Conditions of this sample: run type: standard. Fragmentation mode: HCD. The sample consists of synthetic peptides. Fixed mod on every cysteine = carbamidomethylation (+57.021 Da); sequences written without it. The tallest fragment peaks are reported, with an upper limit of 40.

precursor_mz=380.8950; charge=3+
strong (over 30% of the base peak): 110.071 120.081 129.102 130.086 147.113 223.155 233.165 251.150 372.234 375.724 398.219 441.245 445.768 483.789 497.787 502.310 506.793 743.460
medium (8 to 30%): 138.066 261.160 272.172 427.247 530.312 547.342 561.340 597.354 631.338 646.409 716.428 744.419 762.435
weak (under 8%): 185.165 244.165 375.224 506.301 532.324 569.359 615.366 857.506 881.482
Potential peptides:
#1 HLFPVRMIK: almost certain, 99%
Formula: C54H89N15O10S
Cleavages seen: 8 of 8
Precursor neutral mass: 1139.663 Da
Order not fixed by the main ion series: none
Labelled peaks: y1+ 147.113, y4+ 547.342, y5+ 646.409, y6+ 743.460, y6++ 372.234, y7++ 445.768, y8++ 502.310, b2+ 251.150, b3+ 398.219, b6++ 375.724, b7+ 881.482, b7++ 441.245, b8++ 497.787, y1-H2O+ 129.102, y1-NH3+ 130.086, y4-NH3+ 530.312, a2+ 223.155, p-NH3+++ 375.224, LF-CO internal 233.165, LF internal 261.160, PVRMI internal 597.354, imm(H) 110.071, imm(F) 120.081